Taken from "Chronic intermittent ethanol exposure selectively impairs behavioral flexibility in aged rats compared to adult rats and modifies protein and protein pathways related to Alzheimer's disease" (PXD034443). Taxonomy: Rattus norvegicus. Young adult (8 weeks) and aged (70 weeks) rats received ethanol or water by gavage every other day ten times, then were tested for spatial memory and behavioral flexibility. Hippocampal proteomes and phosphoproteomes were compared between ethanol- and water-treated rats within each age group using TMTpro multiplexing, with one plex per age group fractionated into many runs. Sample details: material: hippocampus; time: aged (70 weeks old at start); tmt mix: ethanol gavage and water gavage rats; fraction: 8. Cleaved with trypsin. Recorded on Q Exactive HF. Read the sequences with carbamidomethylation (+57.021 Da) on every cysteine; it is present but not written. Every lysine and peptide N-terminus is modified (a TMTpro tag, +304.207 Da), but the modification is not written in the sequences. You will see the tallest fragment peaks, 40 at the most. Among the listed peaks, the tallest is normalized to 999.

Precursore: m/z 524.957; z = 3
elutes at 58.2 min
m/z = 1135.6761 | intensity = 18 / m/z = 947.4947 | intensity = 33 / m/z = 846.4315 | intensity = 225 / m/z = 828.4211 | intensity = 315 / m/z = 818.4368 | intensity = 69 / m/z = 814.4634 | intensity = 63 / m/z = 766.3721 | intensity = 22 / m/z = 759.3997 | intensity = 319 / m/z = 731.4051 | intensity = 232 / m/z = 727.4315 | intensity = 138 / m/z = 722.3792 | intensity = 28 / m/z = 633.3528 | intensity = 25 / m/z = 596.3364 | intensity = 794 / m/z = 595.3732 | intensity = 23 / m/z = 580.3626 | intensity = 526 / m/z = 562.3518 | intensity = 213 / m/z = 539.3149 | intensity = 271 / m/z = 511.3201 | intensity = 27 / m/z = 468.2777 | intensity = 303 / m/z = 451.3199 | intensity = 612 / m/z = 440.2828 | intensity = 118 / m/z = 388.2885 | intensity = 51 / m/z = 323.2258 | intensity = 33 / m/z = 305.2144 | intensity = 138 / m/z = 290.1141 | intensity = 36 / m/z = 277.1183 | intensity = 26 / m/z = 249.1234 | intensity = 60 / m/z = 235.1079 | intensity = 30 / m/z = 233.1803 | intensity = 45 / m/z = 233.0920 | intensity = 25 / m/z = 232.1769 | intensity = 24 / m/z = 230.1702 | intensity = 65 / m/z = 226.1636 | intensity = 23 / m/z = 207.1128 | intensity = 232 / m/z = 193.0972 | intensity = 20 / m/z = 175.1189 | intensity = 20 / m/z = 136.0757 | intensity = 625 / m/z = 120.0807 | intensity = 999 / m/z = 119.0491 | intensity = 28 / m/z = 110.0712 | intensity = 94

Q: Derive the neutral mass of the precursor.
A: 1571.849 Da, calculated as (m/z − 1.00728) × 3.

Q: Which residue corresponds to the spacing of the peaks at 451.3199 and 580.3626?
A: With a residue mass of 129.0426, glutamate (E) matches the gap of 129.0427.

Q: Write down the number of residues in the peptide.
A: 8 amino acid residues.

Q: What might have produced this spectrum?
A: YAGYSFEK - 0.99

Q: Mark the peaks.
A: 120.0807 imm(F); 136.0757 imm(Y); 207.1128 int(SF-CO); 226.1636 y1++; 235.1079 int(SF); 249.1234 int(FE-CO); 277.1183 int(FE); 305.2144 whole tag; 440.2828 a1; 451.3199 y1; 468.2777 b1; 511.3201 a2; 539.3149 b2; 562.3518 y2-H2O; 580.3626 y2; 596.3364 b3; 727.4315 y3; 731.4051 a4; 759.3997 b4; 814.4634 y4; 818.4368 a5; 828.4211 b5-H2O; 846.4315 b5

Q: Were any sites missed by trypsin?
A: No missed cleavages.